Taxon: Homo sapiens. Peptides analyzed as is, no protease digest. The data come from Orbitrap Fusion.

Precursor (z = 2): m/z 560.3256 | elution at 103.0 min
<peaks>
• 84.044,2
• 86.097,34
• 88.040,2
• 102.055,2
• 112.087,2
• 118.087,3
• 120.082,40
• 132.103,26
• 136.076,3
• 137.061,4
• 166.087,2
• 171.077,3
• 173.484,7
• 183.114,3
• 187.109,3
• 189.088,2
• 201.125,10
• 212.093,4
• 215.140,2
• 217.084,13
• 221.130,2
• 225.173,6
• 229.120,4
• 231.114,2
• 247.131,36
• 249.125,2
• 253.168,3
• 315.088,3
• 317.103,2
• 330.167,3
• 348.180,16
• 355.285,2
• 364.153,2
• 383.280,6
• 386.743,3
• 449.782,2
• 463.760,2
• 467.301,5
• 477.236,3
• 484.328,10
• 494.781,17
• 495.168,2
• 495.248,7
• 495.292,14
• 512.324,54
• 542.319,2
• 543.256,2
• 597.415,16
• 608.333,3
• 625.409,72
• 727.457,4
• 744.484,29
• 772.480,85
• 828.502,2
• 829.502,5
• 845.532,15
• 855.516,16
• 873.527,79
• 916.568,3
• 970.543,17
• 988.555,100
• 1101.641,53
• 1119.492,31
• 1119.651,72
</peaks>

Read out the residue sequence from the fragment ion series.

Precursor neutral mass is 1118.637 Da (m/z 560.3256, charge state 2+).

y ions in order from the C-terminus, measured from water plus a proton (19.018):
y1 132.103: +113.085 = L/I
y2 247.131: +115.028 = D
y3 348.180: +101.049 = T
y4 495.248: +147.068 = F
y5 608.333: +113.085 = L/I
What is left from the last y ion to MH+: 511.31 = residues not identified by this step

b series from the N-terminal end, starting value H+ (1.007):
b? 383.280: +382.273 = residues not identified by this step
b? 512.324: +129.044 = E
b? 625.409: +113.085 = L/I
b? 772.480: +147.071 = F
b? 873.527: +101.047 = T
b? 988.555: +115.028 = D
Last b ion to whole peptide (MH+, less water): 113.08 = L/I

The steps fix <gap 382.273>ELFTDL, where a mass stands for residues that they leave open. L stands for leucine or isoleucine, which have the same mass.

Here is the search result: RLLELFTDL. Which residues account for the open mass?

Gap 382.273 -> RLL (382.269)
Peptide mass: 1118.634 Da (calculated).

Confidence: confident, 99%
Fragment annotation: y1 at 132.103 | y2 at 247.131 | y3 at 348.180 | y4 at 495.248 | y5 at 608.333 | b3 at 383.280 | b4 at 512.324 | b5 at 625.409 | b6 at 772.480 | b6^2 at 386.743 | b7 at 873.527 | b8 at 988.555 | b8^2 at 494.781 | y2-H2O at 229.120 | y3-H2O at 330.167 | y4-H2O at 477.236 | b2-NH3 at 253.168 | b4-NH3 at 495.292 | b7-H2O at 855.516 | b8-H2O at 970.543 | a3 at 355.285 | a4 at 484.328 | a5 at 597.415 | a6 at 744.484 | a7 at 845.532 | p at 1119.651 | internal-TD-CO at 189.088 | internal-TD at 217.084 | internal-FT-CO at 221.130 | internal-FT-H2O at 231.114 | internal-FT at 249.125 | internal-FTD at 364.153 | immonium E-H2O at 84.044 | immonium L/I at 86.097 | immonium D at 88.040 | immonium E at 102.055 | immonium R-NH3 at 112.087 | immonium F at 120.082